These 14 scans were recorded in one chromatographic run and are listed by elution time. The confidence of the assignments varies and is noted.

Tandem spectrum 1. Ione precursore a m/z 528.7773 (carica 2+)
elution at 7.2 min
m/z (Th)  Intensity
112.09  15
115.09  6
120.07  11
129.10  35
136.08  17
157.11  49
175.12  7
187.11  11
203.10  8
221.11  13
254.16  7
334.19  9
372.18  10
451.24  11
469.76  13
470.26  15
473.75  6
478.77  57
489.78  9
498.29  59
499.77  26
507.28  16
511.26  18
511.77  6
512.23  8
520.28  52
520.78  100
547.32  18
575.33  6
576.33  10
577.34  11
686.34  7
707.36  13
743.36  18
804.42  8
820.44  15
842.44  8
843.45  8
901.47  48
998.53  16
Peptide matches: not identified
Observed mass: 1055.540 Da

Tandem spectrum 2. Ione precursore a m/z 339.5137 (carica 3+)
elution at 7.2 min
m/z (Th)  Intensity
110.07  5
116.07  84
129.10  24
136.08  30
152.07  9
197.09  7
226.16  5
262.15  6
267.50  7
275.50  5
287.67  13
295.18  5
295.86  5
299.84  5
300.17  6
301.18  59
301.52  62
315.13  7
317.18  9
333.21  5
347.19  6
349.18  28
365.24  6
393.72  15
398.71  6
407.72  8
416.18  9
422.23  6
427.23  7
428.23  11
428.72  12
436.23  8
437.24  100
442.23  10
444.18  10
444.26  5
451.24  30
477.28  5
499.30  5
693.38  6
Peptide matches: no confident match
Observed mass: 1015.519 Da

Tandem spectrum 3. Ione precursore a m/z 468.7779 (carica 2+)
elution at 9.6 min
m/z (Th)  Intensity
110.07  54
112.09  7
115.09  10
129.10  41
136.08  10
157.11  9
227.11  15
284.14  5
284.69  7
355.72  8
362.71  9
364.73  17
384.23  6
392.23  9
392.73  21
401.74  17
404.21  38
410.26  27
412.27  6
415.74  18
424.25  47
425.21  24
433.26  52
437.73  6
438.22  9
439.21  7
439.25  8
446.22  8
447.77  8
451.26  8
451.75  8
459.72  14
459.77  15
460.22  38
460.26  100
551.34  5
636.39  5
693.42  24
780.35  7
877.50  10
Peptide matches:
#1 RVRQLGHA (confidence 80%)
Observed mass: 935.541 Da
Annotated peaks: H immonium (110.07), R-NH3 immonium (112.09), y2 (227.11), y3 (284.14), b6++ (355.72), int. VRQ (384.23), b3 (412.27), b7-NH3++ (415.74), b7++ (424.25), precursor-H2O++ (459.77), precursor-NH3++ (460.26), b5-NH3 (636.39), b6-NH3 (693.42)

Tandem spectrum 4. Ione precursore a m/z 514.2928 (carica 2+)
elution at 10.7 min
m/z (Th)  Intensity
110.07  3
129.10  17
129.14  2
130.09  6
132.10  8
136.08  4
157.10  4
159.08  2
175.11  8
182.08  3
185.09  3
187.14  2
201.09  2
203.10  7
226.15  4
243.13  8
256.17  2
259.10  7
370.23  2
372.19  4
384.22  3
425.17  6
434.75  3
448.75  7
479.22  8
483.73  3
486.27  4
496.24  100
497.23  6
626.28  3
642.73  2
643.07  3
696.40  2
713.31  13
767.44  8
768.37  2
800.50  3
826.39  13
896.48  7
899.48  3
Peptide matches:
#1 KPKGPTSAEL (confidence 99%)
Bonds covered: 5 of 9 | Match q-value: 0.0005 | Species: Homo sapiens | Observed mass: 1026.571 Da
Annotated peaks: y1 (132.10), b2 (226.15), y2-H2O (243.13), b8++ (384.22), b9++ (448.75), b7 (696.40), b8 (767.44), b9 (896.48), y9 (899.48)

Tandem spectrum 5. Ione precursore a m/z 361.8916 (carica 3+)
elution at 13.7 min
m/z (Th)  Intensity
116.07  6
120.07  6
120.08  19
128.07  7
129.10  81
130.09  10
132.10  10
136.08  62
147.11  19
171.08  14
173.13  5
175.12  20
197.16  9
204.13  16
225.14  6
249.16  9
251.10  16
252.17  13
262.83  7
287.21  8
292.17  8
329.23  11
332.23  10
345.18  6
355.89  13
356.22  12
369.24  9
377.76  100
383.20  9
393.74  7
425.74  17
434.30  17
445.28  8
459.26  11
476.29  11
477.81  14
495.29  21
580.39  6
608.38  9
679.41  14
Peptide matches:
#1 ESLPRVVKR (confidence 98%)
Bonds covered: 6 of 8 | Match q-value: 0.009 | Species: Homo sapiens | Observed mass: 1082.653 Da
Annotated peaks: y1 (175.12), y6+++ (252.17), b5++ (292.17), y5++ (329.23), precursor-H2O+++ (355.89), precursor-NH3+++ (356.22), y6-NH3++ (369.24), y6++ (377.76), y7++ (434.30), y8++ (477.81), int. PRVVK (580.39)

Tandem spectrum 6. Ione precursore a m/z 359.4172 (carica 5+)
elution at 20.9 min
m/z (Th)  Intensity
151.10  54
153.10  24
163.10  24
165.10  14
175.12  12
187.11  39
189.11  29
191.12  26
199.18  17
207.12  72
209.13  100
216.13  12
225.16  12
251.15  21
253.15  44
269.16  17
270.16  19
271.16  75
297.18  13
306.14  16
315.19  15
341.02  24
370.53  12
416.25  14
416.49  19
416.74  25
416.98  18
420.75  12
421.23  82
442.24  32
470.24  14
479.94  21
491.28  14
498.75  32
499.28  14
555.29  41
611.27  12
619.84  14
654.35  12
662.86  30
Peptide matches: not identified
Observed mass: 1792.050 Da

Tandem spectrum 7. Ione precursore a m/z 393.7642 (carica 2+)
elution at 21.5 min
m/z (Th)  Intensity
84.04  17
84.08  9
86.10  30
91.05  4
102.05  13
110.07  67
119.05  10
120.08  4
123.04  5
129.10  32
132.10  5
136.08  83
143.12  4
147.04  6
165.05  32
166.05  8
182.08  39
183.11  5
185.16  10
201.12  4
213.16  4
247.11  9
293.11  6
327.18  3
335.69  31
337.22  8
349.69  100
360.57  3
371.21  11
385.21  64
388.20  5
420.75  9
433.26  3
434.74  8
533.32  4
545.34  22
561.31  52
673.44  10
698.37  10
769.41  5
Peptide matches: unknown
Observed mass: 785.514 Da

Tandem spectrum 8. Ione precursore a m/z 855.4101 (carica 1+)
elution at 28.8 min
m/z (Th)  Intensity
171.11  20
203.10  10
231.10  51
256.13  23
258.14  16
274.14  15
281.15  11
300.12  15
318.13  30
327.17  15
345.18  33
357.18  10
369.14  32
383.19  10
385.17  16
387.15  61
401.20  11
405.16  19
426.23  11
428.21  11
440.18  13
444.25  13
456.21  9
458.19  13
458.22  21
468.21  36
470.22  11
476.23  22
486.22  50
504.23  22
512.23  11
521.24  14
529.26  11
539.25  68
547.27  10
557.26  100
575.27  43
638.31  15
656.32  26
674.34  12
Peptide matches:
#1 TESSVAVY (confidence 95%)
Bonds covered: 6 of 7 | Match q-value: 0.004 | Species: Homo sapiens | Observed mass: 854.403 Da
Annotated peaks: int. VA (171.11), a2 (203.10), b2 (231.10), int. SSV-H2O (256.13), int. SVA (258.14), int. SSV (274.14), y2 (281.15), b3 (318.13), int. SSVA (345.18), b4-H2O (387.15), b4 (405.16), a5 (476.23), b5-H2O (486.22), b5 (504.23), a6 (547.27), b6-H2O (557.26), b6 (575.27), b7-H2O (656.32), b7 (674.34)

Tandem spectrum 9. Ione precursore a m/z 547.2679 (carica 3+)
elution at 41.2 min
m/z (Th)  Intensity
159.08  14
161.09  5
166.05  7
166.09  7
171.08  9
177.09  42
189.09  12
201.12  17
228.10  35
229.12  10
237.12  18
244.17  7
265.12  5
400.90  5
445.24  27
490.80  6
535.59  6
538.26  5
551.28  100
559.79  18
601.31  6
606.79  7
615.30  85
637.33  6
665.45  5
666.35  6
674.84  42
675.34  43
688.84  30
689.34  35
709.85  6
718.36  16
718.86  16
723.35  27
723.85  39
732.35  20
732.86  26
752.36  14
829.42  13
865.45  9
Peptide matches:
#1 RDLNRSFPDQFSTG (confidence 90%)
Bonds covered: 5 of 13 | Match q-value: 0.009 | Species: Homo sapiens | Observed mass: 1638.782 Da
Annotated peaks: y2-H2O (159.08), int. ST-CO (161.09), int. ST-H2O (171.08), y2 (177.09), int. ST (189.09), int. DL-CO (201.12), int. DL (229.12), b7++ (445.24), b9++ (551.28), b10-NH3++ (606.79), b10++ (615.30), b11++ (688.84), b11++ iso1 (689.34), b12-H2O++ (723.35), b12-H2O++ iso1 (723.85), b12++ (732.35), b12++ iso1 (732.86)

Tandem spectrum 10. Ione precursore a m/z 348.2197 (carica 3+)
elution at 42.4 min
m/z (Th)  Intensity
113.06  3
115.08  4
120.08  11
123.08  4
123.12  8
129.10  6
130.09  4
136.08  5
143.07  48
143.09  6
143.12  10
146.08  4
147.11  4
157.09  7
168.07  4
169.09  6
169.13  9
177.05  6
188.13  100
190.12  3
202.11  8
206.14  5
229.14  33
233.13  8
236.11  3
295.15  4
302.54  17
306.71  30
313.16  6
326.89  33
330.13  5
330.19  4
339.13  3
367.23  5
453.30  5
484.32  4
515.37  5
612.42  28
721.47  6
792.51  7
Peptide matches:
#1 M[Oxidation]LAVPVRLK (confidence 75%)
Observed mass: 1041.637 Da
Annotated peaks: y1-H2O (129.10), y1-NH3 (130.09), y1 (147.11), a2 (233.13), y5++ (306.71), precursor-CH4SO+++ (326.89), b4-CH4SO (367.23), y4 (515.37), y5 (612.42)

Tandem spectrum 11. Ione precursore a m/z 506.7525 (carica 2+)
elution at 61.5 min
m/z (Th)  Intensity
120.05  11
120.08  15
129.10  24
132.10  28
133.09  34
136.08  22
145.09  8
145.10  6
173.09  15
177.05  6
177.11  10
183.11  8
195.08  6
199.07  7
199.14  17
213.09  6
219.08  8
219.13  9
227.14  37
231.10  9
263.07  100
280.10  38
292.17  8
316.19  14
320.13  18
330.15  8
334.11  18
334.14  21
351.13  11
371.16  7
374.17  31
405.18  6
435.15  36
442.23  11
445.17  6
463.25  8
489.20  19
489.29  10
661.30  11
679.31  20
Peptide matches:
#1 EEYKFPSL (confidence 90%)
Bonds covered: 5 of 7 | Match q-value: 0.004 | Species: Homo sapiens | Observed mass: 1011.490 Da
Annotated peaks: F immonium (120.08), y1 (132.10), Y immonium (136.08), y2 (219.13), a2 (231.10), y3 (316.19), y7++ (442.23), y4 (463.25), b5-H2O (679.31)

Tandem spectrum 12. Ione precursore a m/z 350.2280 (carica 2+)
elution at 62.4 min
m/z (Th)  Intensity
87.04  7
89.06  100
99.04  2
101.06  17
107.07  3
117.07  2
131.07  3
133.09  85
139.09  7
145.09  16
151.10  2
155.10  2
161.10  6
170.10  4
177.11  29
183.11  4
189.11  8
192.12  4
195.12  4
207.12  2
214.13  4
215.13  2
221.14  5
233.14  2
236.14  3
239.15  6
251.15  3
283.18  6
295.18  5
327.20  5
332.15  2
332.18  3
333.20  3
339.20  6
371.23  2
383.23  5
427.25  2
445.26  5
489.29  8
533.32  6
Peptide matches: unknown
Observed mass: 698.441 Da

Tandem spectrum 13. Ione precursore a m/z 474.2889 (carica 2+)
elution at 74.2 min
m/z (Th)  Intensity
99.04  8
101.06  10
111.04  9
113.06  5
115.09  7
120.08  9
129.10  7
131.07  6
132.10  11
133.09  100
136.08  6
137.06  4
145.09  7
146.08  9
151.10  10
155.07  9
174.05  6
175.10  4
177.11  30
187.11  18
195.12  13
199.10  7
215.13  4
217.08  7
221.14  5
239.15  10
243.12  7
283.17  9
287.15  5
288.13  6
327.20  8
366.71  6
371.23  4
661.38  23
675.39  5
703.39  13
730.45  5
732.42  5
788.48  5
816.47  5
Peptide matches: not identified
Observed mass: 946.563 Da

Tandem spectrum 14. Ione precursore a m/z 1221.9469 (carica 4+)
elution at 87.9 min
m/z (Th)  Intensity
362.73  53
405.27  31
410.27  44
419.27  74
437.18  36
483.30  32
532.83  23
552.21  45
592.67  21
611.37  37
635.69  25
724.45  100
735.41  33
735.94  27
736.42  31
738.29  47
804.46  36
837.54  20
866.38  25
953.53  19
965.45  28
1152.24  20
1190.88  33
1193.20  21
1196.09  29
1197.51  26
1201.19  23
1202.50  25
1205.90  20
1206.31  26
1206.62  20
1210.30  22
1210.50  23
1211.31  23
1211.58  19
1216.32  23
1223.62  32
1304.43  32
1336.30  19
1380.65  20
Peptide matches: unidentified
Observed mass: 4883.758 Da

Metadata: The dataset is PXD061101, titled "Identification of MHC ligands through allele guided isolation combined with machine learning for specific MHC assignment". This sample is of Homo sapiens origin. Sample conditions: strain: LP-1; material: cell line MHC class I immunopeptides; extract: 35% acetonitrile C18 elution. The peptides were measured without protease digestion. The mass spectrometer used was Q Exactive, with HCD as the fragmentation method.